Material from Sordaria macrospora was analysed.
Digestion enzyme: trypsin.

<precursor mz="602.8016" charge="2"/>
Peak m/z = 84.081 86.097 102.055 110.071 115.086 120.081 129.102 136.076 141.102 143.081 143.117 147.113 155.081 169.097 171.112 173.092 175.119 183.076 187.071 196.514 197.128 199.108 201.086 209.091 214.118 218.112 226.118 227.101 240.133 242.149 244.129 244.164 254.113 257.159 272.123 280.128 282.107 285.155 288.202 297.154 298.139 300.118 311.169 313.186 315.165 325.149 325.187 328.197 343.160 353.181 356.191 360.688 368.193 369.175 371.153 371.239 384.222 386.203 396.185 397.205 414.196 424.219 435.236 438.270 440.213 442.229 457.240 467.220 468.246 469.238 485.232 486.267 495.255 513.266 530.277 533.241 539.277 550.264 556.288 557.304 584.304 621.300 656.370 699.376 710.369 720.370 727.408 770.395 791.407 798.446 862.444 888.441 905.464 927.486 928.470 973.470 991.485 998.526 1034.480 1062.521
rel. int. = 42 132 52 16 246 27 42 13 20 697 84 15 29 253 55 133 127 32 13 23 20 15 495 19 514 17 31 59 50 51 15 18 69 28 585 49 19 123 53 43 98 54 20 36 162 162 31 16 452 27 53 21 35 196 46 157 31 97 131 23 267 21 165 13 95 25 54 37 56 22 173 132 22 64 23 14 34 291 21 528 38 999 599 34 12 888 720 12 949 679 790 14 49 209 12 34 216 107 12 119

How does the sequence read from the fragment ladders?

The precursor, m/z 602.8016 with charge state 2+, has neutral mass 1203.589 Da.

We read the y series from the C-terminus, starting from water plus a proton (19.018):
y1 175.119: +156.101 = R
y2 288.202: +113.083 = L/I
y3 435.236: +147.034 = M(+15.99)
y4 550.264: +115.028 = D
y5 621.300: +71.036 = A
y6 720.370: +99.070 = V
y7 791.407: +71.037 = A
y8 862.444: +71.037 = A
y9 991.485: +129.041 = E
y10 1062.521: +71.036 = A
The gap from the last y ion to the whole peptide (MH+) is 142.07, which corresponds to a gap consistent with A + A

b ladder (N-terminus first), start = proton (1.007):
b2 143.081: +142.074 = a gap consistent with A + A
b3 214.118: +71.037 = A
b4 343.160: +129.042 = E
b5 414.196: +71.036 = A
b6 485.232: +71.036 = A
b7 584.304: +99.072 = V

Together the steps give (142.074 Da)AEAAVADM(+15.99)LR, with each open stretch written as its mass. I and L are not distinguished.

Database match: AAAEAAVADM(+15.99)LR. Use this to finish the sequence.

142.074 Da is AA, whose residues add up to 142.074.
Calculated mass 1203.592 Da; observed 1203.589 Da.

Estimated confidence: secure, 99%
Labelled peaks:
- y_1, 175.119
- y_2, 288.202
- y_3, 435.236
- y_4, 550.264
- y_5, 621.300
- y_6, 720.370
- y_6^2, 360.688
- y_7, 791.407
- y_8, 862.444
- y_9, 991.485
- y_10, 1062.521
- b_2, 143.081
- b_3, 214.118
- b_4, 343.160
- b_5, 414.196
- b_6, 485.232
- b_7, 584.304
- y_3-64, 371.239
- y_4-64, 486.267
- y_4-17, 533.241
- y_5-64, 557.304
- y_6-64, 656.370
- y_7-64, 727.408
- y_8-64, 798.446
- y_9-64, 927.486
- y_9-18, 973.470
- y_10-64, 998.526
- b_4-18, 325.149
- b_5-18, 396.185
- b_6-18, 467.220
- a_2, 115.086
- a_4, 315.165
- a_5, 386.203
- a_6, 457.240
- int(AV-28), 143.117
- int(AV), 171.112
- int(AE-28), 173.092
- int(AE-18), 183.076
- int(AD), 187.071
- int(AE), 201.086
- int(AAV), 242.149
- int(AAE-18), 254.113
- int(AAE), 272.123
- int(AAVA), 313.186
- Imm-L/I, 86.097
- Imm-E, 102.055